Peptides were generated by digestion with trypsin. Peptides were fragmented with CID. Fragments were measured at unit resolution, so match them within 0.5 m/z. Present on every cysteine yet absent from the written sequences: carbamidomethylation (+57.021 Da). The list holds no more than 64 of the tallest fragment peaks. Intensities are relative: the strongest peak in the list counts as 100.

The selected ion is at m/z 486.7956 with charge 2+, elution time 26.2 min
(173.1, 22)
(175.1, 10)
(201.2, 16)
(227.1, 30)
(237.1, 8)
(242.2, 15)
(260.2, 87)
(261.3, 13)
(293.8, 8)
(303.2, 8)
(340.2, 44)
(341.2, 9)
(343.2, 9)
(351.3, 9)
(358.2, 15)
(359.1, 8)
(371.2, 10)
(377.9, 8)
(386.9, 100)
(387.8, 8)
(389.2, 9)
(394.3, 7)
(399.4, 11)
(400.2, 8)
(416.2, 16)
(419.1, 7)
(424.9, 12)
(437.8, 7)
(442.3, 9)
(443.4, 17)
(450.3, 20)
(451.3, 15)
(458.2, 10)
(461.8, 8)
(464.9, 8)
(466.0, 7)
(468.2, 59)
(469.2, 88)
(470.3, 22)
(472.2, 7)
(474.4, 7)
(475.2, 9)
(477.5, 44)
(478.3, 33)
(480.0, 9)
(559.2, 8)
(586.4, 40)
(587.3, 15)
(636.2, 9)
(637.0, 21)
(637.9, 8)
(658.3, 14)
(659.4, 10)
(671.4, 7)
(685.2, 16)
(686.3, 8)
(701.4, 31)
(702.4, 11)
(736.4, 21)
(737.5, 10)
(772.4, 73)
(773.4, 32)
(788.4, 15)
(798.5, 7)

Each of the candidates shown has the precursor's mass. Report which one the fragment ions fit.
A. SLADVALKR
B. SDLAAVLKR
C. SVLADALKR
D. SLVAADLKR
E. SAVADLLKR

The answer is A. Matches among the b and y ions: 13 for A, 10 for B, 7 for C, 11 for D and 7 for E.

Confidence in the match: confident
Explained peaks: 386.9 is y7(2+); 772.4 is y7; 468.2 is b5-H2O; 477.5 is prec-H2O(2+); 586.4 is y5; 773.4 is y7 isotope; 701.4 is y6; 173.1 is a2; 443.4 is y8(2+); 416.2 is y3; 201.2 is b2; 587.3 is y5 isotope; 702.4 is y6 isotope; 175.1 is y1; 351.3 is y6(2+); 303.2 is y2; 293.8 is y5(2+); 798.5 is b8